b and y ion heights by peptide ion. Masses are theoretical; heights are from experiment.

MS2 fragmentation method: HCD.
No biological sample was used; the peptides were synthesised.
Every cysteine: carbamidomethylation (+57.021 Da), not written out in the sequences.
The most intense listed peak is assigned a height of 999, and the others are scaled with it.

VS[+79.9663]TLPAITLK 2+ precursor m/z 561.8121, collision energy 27
<pre>
147.113:30 = y1;
260.197:30 = y2;
267.074:80 = b2;
321.713:140 = y6^2;
361.245:80 = y3;
368.122:30 = b3;
378.255:20 = y7^2;
474.329:20 = y4;
481.206:30 = b4;
545.366:30 = y5;
642.419:999 = y6;
755.503:120 = y7;
856.550:150 = y8;
1023.549:90 = y9
</pre>

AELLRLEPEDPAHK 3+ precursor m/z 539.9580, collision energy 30
<pre>
147.113:50 = y1;
201.087:539 = b2;
226.634:50 = y4^2;
284.172:120 = y2;
292.182:30 = b5^2;
314.171:70 = b3;
348.724:20 = b6^2;
355.209:30 = y3;
397.196:300 = y7^2;
413.245:30 = b7^2;
452.262:679 = y4;
567.289:110 = y5;
583.356:70 = b5;
596.309:60 = y10^2;
652.852:290 = y11^2;
696.331:50 = y6;
696.440:80 = b6;
709.394:999 = y12^2;
773.915:160 = y13^2;
793.384:380 = y7;
825.483:310 = b7;
1035.510:10 = y9;
1051.578:10 = b9;
1166.605:30 = b10;
1263.658:10 = b11
</pre>

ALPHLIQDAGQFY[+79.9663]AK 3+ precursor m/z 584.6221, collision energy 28
<pre>
147.113:220 = y1;
185.128:290 = b2;
218.150:90 = y2;
419.240:60 = b4;
432.686:60 = y7^2;
444.751:260 = b8^2;
461.180:440 = y3;
532.324:200 = b5;
608.248:989 = y4;
645.408:250 = b6;
735.842:70 = y12^2;
784.369:360 = y13^2;
793.328:999 = y6;
864.365:100 = y7;
888.494:420 = b8;
959.531:190 = b9;
979.392:190 = y8;
1016.552:70 = b10
</pre>

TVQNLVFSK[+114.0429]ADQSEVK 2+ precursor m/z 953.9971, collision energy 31
<pre>
147.113:100 = y1;
201.123:170 = b2;
246.181:140 = y2;
329.182:230 = b3;
375.224:30 = y3;
443.225:280 = b4;
462.256:140 = y4;
556.309:430 = b5;
590.314:220 = y5;
626.812:60 = y10^2;
655.377:120 = b6;
676.346:30 = y11^2;
705.341:250 = y6;
776.378:300 = y7;
789.910:50 = y13^2;
853.939:70 = y14^2;
1018.516:170 = y8;
1105.548:569 = y9;
1252.617:999 = y10;
1351.685:440 = y11;
1464.769:140 = y12;
1578.812:110 = y13
</pre>

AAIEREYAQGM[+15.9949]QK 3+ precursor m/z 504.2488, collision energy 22
<pre>
143.081:140 = b2;
256.166:30 = b3;
304.147:30 = y5^2;
339.666:30 = y6^2;
417.211:40 = b7^2;
452.730:40 = b8^2;
479.228:140 = y4;
516.759:30 = b9^2;
563.769:50 = y9^2;
607.287:130 = y5;
628.290:390 = y10^2;
670.352:30 = b6;
678.324:70 = y6;
684.832:999 = y11^2;
720.351:190 = y12^2;
833.415:50 = b7;
904.452:40 = b8
</pre>

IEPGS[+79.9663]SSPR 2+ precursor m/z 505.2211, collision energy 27
<pre>
243.134:160 = b2;
272.172:10 = y2;
359.204:20 = y3;
384.158:999 = y7^2;
767.308:270 = y7
</pre>

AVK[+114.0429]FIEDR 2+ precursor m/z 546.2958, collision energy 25
<pre>
171.113:140 = b2;
175.119:90 = y1;
290.146:100 = y2;
413.251:380 = b3;
419.188:220 = y3;
461.243:999 = y6^2;
510.777:180 = y7^2;
532.273:240 = y4;
560.319:100 = b4;
673.403:70 = b5;
679.341:859 = y5;
802.446:40 = b6;
921.479:509 = y6
</pre>